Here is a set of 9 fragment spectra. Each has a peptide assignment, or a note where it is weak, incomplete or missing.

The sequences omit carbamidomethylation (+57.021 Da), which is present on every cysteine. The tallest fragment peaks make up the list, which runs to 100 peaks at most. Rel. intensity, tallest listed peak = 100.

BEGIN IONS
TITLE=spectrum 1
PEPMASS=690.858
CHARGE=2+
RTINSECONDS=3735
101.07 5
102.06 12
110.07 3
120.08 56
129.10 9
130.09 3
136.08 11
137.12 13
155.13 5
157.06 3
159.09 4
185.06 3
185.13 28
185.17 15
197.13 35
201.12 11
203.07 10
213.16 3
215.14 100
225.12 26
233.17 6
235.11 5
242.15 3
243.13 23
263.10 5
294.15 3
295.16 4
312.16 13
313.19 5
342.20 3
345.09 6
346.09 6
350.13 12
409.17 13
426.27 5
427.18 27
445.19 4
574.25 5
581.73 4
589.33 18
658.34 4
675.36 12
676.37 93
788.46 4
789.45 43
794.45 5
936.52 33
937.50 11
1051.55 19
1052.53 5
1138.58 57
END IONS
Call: ELSDFISYLQR(+10)
Estimated probability: 99%
Explained intensity: 78% | Bond coverage: 9 of 10 | Protein match: Protein disulfide-isomerase A3 (PDIA3, P30101)
Peak labels: Imm-Q at 101.07; a1 at 102.06; Imm-F at 120.08; Imm-Y at 136.08; internal SD-H2O at 185.06; y1 at 185.13; internal LS at 201.12; internal SD at 203.07; a2 at 215.14; b2-H2O at 225.12; internal DF-CO at 235.11; internal LQ at 242.15; b2 at 243.13; internal DF at 263.10; b3-H2O at 312.16; y2 at 313.19; internal SDF at 350.13; y3 at 426.27; b4-H2O at 427.18; b4 at 445.19; b5-H2O at 574.25; y4 at 589.33; y5 at 676.37; y6 at 789.45; y7 at 936.52; y8 at 1051.55; y9 at 1138.58

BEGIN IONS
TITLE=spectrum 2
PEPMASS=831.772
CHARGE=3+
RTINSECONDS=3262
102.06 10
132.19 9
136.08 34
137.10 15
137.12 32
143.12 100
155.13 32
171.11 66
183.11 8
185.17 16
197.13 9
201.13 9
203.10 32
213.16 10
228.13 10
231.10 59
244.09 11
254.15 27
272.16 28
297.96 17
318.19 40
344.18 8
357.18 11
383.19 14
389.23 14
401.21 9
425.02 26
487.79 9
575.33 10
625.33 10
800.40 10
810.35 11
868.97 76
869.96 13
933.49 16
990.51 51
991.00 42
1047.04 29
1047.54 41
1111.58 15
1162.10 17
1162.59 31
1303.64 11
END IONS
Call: AVTELNEPLSNEDR(+10)NLLSVAYK(+8)
Estimated probability: 90%
Explained intensity: 77% | Bond coverage: 10 of 21 | Protein match: 14-3-3 protein eta (YWHAH, Q04917)
Peak labels: Imm-E at 102.06; Imm-Y at 136.08; y1-H2O at 137.12; a2 at 143.12; y1 at 155.13; b2 at 171.11; internal VT-H2O at 183.11; internal VT at 201.13; internal TE-CO at 203.10; internal LN at 228.13; internal TE at 231.10; internal NE at 244.09; b3-H2O at 254.15; b3 at 272.16; y2 at 318.19; internal TEL at 344.18; internal ELN at 357.18; b4-H2O at 383.19; y3 at 389.23; b4 at 401.21; y5 at 575.33; y15 2+ at 868.97; y16 2+ at 933.49; y17 2+ at 990.51; y18 2+ at 1047.04; y18 2+ isotope at 1047.54; y19 2+ at 1111.58; y20 2+ at 1162.10

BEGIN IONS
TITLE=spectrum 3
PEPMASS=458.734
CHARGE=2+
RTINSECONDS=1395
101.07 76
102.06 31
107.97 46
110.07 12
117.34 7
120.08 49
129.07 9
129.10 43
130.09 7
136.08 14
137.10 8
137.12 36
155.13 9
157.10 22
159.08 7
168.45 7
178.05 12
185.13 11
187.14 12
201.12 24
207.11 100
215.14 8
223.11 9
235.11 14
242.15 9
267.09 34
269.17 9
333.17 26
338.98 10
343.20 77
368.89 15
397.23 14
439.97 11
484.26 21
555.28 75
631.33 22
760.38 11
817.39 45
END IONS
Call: VGEFSGANK(+8)
Estimated probability: 99%
Explained intensity: 33% | Bond coverage: 7 of 8 | Protein match: Thioredoxin (TXN, P10599)
Peak labels: Imm-E at 102.06; Imm-F at 120.08; a2 at 129.10; y1-H2O at 137.12; y1 at 155.13; b2 at 157.10; y2 at 269.17; y4 at 397.23; y5 at 484.26; y6 at 631.33; y7 at 760.38; y8 at 817.39

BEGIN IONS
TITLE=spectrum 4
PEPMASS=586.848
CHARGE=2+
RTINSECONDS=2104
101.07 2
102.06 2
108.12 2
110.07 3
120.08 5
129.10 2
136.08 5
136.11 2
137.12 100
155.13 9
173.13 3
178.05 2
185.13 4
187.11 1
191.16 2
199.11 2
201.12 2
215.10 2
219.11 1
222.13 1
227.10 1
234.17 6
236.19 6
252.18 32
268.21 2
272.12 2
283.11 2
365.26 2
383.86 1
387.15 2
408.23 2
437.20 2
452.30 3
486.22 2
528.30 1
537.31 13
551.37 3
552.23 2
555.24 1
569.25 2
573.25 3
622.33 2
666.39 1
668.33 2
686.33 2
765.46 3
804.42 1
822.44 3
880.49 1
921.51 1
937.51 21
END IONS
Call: VK(+8)GDVDVSLPK(+8)
Estimated probability: 99%
Explained intensity: 74% | Bond coverage: 10 of 10 | Protein match: Neuroblast differentiation-associated protein AHNAK (AHNAK, Q09666)
Peak labels: y1-H2O at 137.12; y1 at 155.13; y2-H2O at 234.17; b2 at 236.19; y2 at 252.18; internal GDV at 272.12; y3 at 365.26; internal GDVD at 387.15; b4 at 408.23; y4 at 452.30; y10 2+ at 537.31; y5 at 551.37; b6 at 622.33; y6 at 666.39; y7 at 765.46; y8 at 880.49; b9 at 921.51; y9 at 937.51

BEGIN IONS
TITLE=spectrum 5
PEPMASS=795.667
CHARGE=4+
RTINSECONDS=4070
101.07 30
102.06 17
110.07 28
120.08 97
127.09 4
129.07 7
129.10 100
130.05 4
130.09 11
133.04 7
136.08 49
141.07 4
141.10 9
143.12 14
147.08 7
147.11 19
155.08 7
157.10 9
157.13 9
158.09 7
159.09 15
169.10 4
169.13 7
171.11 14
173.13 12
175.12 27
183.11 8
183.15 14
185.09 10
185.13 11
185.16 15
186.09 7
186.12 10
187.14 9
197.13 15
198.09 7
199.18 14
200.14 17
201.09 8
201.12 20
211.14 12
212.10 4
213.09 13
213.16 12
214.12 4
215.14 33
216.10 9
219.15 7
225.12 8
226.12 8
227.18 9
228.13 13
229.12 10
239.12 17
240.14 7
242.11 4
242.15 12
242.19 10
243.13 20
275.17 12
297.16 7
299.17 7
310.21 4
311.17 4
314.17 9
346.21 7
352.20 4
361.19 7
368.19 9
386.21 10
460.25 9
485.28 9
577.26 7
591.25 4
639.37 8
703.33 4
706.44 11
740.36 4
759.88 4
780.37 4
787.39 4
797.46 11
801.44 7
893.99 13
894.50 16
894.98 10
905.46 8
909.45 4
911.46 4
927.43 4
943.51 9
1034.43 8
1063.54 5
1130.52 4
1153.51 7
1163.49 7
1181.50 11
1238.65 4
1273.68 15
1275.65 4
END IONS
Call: ELASQPDVDGFLVGGASLKPEFVDIINAKQ + a sodium ion in place of a proton (+21.982 Da) (site open)
Estimated probability: 40%
Peak labels: Imm-Q at 101.07; a1 at 102.06; Imm-F at 120.08; y1-H2O at 129.07; y1-NH3 at 130.05; y1 at 147.08; internal GGA at 186.09; internal GAS-H2O at 198.09; internal VGG at 214.12; a2 at 215.14; internal GAS at 216.10; b2-H2O at 225.12; b2 at 243.13; y2 at 275.17; internal INA at 299.17; b3 at 314.17; y3 at 346.21; y4 at 460.25; y7 at 801.44; y17 2+ at 893.99; y17 2+ isotope at 894.50; y18 2+ at 943.51; b10 at 1034.43; b11-H2O at 1163.49; b11 at 1181.50; y11 at 1273.68

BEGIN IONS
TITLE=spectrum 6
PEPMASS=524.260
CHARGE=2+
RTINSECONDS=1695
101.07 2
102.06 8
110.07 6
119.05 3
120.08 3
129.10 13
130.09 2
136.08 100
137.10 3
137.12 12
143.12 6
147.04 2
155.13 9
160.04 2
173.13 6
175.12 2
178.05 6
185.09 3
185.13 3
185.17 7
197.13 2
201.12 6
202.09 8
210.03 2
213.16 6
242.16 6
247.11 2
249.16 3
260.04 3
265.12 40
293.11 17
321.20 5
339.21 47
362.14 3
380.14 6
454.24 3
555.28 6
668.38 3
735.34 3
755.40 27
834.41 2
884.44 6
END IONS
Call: YESLTDPSK(+8)
Estimated probability: 99%
Explained intensity: 78% | Bond coverage: 8 of 8
Peak labels: Imm-E at 102.06; Imm-Y at 136.08; y1-H2O at 137.12; y1 at 155.13; internal SL-CO at 173.13; internal PS at 185.09; internal SL at 201.12; y2 at 242.16; a2 at 265.12; b2 at 293.11; y3-H2O at 321.20; y3 at 339.21; b3-H2O at 362.14; b3 at 380.14; y4 at 454.24; y5 at 555.28; y6 at 668.38; y7 at 755.40; y8 at 884.44

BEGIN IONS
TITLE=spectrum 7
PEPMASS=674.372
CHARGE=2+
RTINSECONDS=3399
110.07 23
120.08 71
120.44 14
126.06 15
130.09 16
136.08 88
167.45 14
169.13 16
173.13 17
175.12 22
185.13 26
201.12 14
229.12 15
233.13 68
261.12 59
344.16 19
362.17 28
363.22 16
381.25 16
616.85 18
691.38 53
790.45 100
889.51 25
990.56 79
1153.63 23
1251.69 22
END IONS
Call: PPYTVVYFPVR(+10)
Estimated probability: 99%
Explained intensity: 80% | Bond coverage: 7 of 10 | Protein match: Glutathione S-transferase P (GSTP1, P09211)
Peak labels: Imm-F at 120.08; Imm-Y at 136.08; internal TV-CO at 173.13; y1 at 185.13; internal TV at 201.12; internal PY-CO at 233.13; internal PY at 261.12; internal PYT-H2O at 344.16; internal PYT at 362.17; y3 at 381.25; y10-H2O 2+ at 616.85; y5 at 691.38; y6 at 790.45; y7 at 889.51; y8 at 990.56; y9 at 1153.63

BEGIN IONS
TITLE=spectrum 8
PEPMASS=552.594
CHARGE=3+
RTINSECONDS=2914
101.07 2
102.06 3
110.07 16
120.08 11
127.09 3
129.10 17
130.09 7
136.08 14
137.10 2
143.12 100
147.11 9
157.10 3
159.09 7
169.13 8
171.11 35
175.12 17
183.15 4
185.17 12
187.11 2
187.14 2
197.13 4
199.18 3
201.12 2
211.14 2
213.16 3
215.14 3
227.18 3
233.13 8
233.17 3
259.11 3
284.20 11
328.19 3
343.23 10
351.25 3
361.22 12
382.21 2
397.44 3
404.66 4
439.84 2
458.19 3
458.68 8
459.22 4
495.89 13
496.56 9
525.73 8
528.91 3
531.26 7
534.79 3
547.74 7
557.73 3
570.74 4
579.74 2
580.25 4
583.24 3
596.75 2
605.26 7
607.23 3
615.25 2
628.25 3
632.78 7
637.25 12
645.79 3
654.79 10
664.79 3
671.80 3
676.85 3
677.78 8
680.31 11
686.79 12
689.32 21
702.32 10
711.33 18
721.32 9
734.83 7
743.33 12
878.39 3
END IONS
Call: AVLVDLEPGTM(ox)DSVR plus a calcium ion in place of two protons (+37.947 Da), site not determined
Estimated probability: 85%
Peak labels: Imm-E at 102.06; a2 at 143.12; b2 at 171.11; y1 at 175.12; b3 at 284.20; internal LVD at 328.19; y3 at 361.22; y8 2+ at 458.68; y13 3+ at 495.89; y14 3+ at 528.91; parent-CH4SO 3+ at 531.26; y10-CH4SO 2+ at 547.74; y10-H2O 2+ at 570.74; y10 2+ at 579.74; y11-CH4SO 2+ at 605.26; y11-H2O 2+ at 628.25; y11 2+ at 637.25; y12-CH4SO 2+ at 654.79; y12-H2O 2+ at 677.78; y12 2+ at 686.79; y13-CH4SO 2+ at 711.33; y13-NH3 2+ at 734.83; y13 2+ at 743.33

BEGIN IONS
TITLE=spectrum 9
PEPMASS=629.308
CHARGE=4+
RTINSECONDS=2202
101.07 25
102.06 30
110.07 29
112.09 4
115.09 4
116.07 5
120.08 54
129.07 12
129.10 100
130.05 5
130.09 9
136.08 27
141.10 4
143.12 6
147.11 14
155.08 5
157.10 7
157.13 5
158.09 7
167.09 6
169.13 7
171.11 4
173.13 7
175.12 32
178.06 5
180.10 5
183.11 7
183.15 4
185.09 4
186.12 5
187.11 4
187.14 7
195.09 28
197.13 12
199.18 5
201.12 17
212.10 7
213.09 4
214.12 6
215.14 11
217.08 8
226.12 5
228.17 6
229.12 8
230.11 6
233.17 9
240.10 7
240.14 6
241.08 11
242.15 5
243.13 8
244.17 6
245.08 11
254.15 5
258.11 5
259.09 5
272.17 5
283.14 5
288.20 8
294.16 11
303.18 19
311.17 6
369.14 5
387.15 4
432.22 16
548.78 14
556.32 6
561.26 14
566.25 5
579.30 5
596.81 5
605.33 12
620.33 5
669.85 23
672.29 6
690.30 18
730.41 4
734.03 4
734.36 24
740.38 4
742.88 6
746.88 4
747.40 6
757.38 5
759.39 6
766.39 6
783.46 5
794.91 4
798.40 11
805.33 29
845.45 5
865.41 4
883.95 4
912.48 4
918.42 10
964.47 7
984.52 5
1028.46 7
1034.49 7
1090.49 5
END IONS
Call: KKM(ox)QAHIQDLEEQLDEEEGAR at M+1
Estimated probability: 98%
Explained intensity: 44% | Bond coverage: 13 of 20 | Protein match: Myosin-10 (MYH10, P35580)
Peak labels: Imm-Q at 101.07; Imm-E at 102.06; Imm-H at 110.07; Imm-R-NH3 at 112.09; b2 2+ at 129.10; y1-NH3 at 158.09; y1 at 175.12; internal EGA-H2O at 240.10; internal EGA at 258.11; y3 at 303.18; y4 at 432.22; b9 2+ at 548.78; y5 at 561.26; b10-NH3 2+ at 596.81; b10 2+ at 605.33; b11 2+ at 669.85; y6-H2O at 672.29; y6 at 690.30; b12 2+ at 734.36; b6 at 740.38; b13 2+ at 798.40; y7 at 805.33; y8 at 918.42; y9-H2O at 1028.46

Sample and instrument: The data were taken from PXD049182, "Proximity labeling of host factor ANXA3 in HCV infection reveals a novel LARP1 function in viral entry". Digestion protease: trypsin. Spectra were acquired by HCD fragmentation; the instrument was Q Exactive.